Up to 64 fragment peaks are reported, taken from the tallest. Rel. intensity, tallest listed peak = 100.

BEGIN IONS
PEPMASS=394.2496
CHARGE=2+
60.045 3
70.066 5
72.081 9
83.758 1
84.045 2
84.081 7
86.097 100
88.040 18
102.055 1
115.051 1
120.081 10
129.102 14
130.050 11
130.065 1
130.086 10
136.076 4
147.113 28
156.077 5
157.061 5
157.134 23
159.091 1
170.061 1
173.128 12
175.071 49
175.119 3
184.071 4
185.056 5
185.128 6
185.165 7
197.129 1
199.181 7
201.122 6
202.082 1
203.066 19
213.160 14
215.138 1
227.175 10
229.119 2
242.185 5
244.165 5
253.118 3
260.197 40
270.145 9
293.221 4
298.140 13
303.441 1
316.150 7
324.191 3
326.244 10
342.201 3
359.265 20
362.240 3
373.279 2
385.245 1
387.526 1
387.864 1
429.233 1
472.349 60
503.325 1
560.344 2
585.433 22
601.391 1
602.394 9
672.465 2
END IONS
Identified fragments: immonium S = 60.045, immonium V = 72.081, immonium K-NH3 = 84.081, immonium L/I = 86.097, a1+ = 88.040, y1-H2O+ = 129.102, y1-NH3+ = 130.086, y1+ = 147.113, internal SI-CO = 173.128, a2+ = 175.071, b2-H2O+ = 185.056, internal LV-CO = 185.165, internal IL-CO = 199.181, internal SI = 201.122, b2+ = 203.066, internal LV = 213.160, internal IL = 227.175, y2-H2O+ = 242.185, y2+ = 260.197, y5++ = 293.221, b3-H2O+ = 298.140, b3+ = 316.150, internal ILV = 326.244, y3+ = 359.265, parent-H2O++ = 385.245, b4+ = 429.233, y4+ = 472.349, y5+ = 585.433, y6+ = 672.465
Peptide: DSILVLK
Certainty: 0.95
Theoretical neutral mass: 786.4851 Da
Error: -0.6 ppm
Matched intensity: 79%
Cleavages seen: 6 of 6
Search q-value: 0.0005
Residues the ladder does not order: none

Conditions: Sample: Arabidopsis thaliana. Experimental condition: strain: Col-0; material: root; treatment: biotin 150 µM, 1 h; extract: streptavidin pull-down of biotinylated proteins. enzyme=trypsin. Spectra were acquired on Q Exactive HF. Where isotope peaks gave a fragment's charge, it was converted to its singly charged m/z.